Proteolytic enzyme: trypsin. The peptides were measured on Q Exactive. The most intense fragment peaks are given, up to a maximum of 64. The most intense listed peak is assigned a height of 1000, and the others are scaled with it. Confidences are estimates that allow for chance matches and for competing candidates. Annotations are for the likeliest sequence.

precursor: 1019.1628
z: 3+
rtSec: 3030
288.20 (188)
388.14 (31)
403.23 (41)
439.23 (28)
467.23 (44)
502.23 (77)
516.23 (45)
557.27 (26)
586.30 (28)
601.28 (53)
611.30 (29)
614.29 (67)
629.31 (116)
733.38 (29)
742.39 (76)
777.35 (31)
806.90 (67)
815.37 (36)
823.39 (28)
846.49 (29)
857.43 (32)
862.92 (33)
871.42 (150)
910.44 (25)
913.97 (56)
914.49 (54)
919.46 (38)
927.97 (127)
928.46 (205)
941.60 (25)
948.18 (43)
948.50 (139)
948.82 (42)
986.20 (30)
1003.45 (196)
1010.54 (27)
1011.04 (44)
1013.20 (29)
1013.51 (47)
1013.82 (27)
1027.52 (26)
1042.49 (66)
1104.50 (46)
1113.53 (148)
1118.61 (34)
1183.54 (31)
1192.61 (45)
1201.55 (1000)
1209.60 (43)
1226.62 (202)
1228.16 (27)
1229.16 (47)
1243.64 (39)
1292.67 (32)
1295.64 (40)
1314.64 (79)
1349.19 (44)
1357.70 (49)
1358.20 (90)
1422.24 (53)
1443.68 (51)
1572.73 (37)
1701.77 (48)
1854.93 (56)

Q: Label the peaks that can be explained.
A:
y2+ 288.20
y3+ 403.23
y6+ 777.35
y8+ 1003.45
y8++ 502.23
y9+ 1104.50
y10+ 1201.55
y10++ 601.28
y11+ 1314.64
y12+ 1443.68
y13+ 1572.73
y14+ 1701.77
b4+ 467.23
b5+ 614.29
b7+ 815.37
b8+ 928.46
b9+ 1042.49
b10+ 1113.53
b10++ 557.27
b11+ 1226.62
b13++ 742.39
b14++ 806.90
b15++ 871.42
b16+ 1854.93
b16++ 927.97
y10-H2O+ 1183.54
b8-H2O+ 910.44
b11-NH3+ 1209.60
b13-H2O++ 733.38
b15-NH3++ 862.92
b16-NH3++ 919.46
a4+ 439.23
a5+ 586.30
EEE internal 388.14
KEEE internal 516.23

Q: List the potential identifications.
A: LTDHFSNLNALKEEEIPTPEQMDDIR (prob. 99%)

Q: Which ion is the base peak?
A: The signal at m/z 1201.55 corresponds to y10+, namely the last 10 residues (PTPEQMDDIR), charge 1+.